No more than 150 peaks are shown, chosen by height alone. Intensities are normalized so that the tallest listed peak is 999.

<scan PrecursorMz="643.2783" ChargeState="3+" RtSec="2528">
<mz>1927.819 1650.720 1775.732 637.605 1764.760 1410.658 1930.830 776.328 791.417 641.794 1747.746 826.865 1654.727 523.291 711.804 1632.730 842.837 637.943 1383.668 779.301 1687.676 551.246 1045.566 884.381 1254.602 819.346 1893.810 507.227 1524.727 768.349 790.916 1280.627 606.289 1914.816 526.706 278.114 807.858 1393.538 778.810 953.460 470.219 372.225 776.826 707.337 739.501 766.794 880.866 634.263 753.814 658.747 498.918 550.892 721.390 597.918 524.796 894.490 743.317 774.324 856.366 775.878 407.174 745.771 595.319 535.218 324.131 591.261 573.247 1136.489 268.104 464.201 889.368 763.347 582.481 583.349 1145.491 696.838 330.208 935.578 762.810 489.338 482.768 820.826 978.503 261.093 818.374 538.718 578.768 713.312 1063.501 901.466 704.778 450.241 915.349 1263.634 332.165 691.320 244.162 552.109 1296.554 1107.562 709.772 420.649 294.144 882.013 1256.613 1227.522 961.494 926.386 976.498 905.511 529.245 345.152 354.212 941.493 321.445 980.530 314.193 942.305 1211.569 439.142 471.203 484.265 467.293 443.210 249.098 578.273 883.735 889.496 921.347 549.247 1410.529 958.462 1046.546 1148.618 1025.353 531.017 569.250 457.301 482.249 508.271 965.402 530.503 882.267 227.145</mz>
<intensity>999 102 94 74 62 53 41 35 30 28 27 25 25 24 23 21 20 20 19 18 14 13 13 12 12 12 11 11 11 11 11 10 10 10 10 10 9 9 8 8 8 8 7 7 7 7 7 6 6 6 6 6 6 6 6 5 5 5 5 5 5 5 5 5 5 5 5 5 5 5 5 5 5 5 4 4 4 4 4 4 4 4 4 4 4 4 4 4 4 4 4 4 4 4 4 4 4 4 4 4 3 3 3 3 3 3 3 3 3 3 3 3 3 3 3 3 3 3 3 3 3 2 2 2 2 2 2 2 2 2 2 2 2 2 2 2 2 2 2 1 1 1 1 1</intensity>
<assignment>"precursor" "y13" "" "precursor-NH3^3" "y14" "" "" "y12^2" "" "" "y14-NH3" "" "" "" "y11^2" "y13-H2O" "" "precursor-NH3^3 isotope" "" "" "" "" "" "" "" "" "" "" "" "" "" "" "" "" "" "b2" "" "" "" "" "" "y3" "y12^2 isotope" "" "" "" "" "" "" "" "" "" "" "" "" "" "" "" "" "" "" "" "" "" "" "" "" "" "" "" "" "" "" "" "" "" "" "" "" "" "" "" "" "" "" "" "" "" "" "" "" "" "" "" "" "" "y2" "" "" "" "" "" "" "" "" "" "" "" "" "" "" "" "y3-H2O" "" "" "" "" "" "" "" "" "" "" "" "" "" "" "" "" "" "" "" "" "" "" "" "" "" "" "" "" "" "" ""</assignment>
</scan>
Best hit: YNVEFMTQIYNDQPK plus a calcium ion in place of two protons (+37.947 Da), site not determined
How sure: toss-up, 40%
Other possibilities: none
Measured neutral mass: 1926.813 Da

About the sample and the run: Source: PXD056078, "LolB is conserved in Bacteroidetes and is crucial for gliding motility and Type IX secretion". Taxonomy: Flavobacterium johnsoniae. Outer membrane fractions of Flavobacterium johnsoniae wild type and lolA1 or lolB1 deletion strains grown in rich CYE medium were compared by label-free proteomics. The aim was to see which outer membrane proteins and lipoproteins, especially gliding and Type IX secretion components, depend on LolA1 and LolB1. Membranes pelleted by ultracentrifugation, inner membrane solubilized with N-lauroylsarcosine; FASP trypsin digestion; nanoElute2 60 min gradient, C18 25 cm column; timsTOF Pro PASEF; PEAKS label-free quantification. Proteins were subjected to digestion with trypsin. The measurements were made on timsTOF Pro.